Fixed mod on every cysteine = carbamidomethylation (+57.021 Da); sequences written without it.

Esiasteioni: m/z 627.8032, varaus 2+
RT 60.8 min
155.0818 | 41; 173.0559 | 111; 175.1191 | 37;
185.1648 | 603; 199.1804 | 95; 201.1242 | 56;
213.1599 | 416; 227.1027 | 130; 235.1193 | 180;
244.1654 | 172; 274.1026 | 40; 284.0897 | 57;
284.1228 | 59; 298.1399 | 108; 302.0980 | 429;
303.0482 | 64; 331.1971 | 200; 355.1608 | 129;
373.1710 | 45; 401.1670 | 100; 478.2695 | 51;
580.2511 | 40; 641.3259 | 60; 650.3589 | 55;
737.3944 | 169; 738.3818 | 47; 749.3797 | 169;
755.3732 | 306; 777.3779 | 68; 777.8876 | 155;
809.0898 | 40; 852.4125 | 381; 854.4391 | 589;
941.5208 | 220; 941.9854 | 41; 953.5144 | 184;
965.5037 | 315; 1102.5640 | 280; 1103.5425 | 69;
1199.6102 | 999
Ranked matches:
1. N[+0.9840]GEVVNYFSPK	98%
Monoisotopic mass: 1253.5928 Da | Mass error: -0.8 ppm | Explained intensity: 32% | Protein's organism: Plasmodium falciparum | Precursor neutral mass: 1253.592 Da
Assigned peaks:
- y7, 854.44
- b3, 302.10
- y6, 755.37
- y3, 331.20
- y8, 953.51
- y2, 244.17
- b2, 173.06
- b4, 401.17
- y5, 641.33
- b3-H2O, 284.09
- y4, 478.27
- a4, 373.17
- a3, 274.10

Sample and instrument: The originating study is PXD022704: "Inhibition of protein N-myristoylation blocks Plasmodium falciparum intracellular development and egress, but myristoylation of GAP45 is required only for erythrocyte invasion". The sample derives from Plasmodium falciparum 3D7. Saponin-lysed parasites; YnMyr-labelled proteins clicked to AzTB biotin, neutravidin-enriched, reduced, alkylated, on-bead trypsin digested, StageTip desalted; nanoLC C18 50 cm, Q Exactive DDA HCD, label-free quantification. Peptides were produced with trypsin as the protease. Data were collected on Q Exactive.